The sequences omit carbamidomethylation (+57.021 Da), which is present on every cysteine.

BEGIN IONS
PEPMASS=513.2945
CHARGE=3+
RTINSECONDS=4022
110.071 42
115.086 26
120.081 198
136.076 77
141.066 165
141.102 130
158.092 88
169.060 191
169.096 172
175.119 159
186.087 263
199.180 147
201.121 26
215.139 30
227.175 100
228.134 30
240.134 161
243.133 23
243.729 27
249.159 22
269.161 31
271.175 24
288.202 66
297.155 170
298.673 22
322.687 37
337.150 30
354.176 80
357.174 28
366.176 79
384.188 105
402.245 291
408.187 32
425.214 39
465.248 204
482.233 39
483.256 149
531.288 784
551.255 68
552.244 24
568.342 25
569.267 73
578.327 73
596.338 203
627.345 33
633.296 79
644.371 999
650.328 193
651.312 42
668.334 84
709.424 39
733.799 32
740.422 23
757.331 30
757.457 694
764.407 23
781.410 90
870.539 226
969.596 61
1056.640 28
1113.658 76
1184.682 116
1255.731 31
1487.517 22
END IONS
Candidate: ANPAAGSVILLENLR
Match probability: 99%
Mods: none
Formula: C67H116N20O21
Calculated mass: 1536.8624 Da
Mass error: -0.5 ppm
Intensity explained: 78%
Bonds covered: 13 of 14
Order not fixed by the main ion series: A1-N2
Matched peaks: {"644.371": "y5", "531.288": "y4", "757.457": "y6", "402.245": "y3", "186.087": "b2", "870.539": "y7", "650.328": "b8-H2O", "169.060": "b2-NH3", "169.096": "int(PA)", "297.155": "int(PAAG)", "240.134": "int(PAA)", "175.119": "y1", "483.256": "int(PAAGSV)", "199.180": "int(IL-CO)", "141.102": "int(PA-CO)", "384.188": "int(PAAGS)", "227.175": "int(IL)", "158.092": "a2", "668.334": "b8", "354.176": "b4", "1113.658": "y10", "569.267": "b7", "551.255": "b7-H2O", "288.202": "y2", "651.312": "b8-NH3", "425.214": "b5", "482.233": "b6", "322.687": "y5++", "627.345": "y5-NH3", "408.187": "b5-NH3", "1255.731": "y12", "228.134": "int(NL)", "337.150": "b4-NH3", "215.139": "int(LE-CO)", "1056.640": "y9", "357.174": "int(LEN)", "271.175": "y2-NH3", "552.244": "b7-NH3", "243.133": "int(LE)", "740.422": "y6-NH3"}

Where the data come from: The sample was obtained from Homo sapiens. Sample conditions: strain: HCA2-hTert; material: primary fibroblasts; genotype: ATG7 knockout; treatment: heavy SILAC labeling (13C6 Arg, 13C6 Lys); time: 4 days of labeling; medium: SILAC MEM with 15% dialyzed FBS; setting: confluent quiescent culture. These are HCD spectra.